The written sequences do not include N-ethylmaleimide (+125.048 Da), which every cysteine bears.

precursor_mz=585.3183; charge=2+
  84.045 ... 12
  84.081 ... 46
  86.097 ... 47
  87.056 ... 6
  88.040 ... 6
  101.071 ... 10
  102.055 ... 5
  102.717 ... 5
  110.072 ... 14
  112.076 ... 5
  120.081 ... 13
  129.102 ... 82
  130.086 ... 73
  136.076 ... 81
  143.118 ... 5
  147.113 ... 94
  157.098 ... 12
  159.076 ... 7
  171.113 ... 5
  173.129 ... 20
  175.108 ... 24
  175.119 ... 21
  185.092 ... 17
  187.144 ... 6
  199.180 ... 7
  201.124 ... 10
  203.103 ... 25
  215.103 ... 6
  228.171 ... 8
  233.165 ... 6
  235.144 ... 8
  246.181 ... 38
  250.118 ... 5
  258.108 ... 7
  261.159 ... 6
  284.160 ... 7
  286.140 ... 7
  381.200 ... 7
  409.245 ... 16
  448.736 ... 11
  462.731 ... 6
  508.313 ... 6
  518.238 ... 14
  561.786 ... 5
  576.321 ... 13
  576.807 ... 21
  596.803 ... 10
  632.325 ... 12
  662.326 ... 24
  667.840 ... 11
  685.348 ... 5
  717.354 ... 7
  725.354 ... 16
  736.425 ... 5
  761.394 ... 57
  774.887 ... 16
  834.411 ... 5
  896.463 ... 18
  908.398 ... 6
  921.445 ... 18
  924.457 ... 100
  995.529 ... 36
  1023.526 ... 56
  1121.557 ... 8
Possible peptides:
1) NYRVEVYVK (99%)
Modified residues: none; Calculated mass: 1168.6241 Da; Precursor mass error: -1.7 ppm; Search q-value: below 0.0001; Residues the ladder does not order: N1-R3, V4-E5
Peaks accounted for: b7 (924.457) | y1 (147.113) | y1-18 (129.102) | Imm-Y (136.076) | y1-17 (130.086) | b6 (761.394) | b8 (1023.526) | Imm-K-17 (84.081) | y2 (246.181) | a8 (995.529) | b5 (662.326) | precursor-17^2 (576.807) | a7 (896.463) | y3 (409.245) | Imm-E-18 (84.045) | y2-18 (228.171) | b6^2 (381.200) | a1 (87.056) | b7^2 (462.731) | y4 (508.313) | a2 (250.118) | y6 (736.425) | Imm-E (102.055)

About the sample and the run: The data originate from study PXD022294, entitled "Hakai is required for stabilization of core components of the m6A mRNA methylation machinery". The analysed material came from Drosophila melanogaster. Sample details: strain: S2R+; material: cells; genotype: control knockdown (lacZ dsRNA). Digested with trypsin. Spectra from Q Exactive Plus, fragmentation method HCD.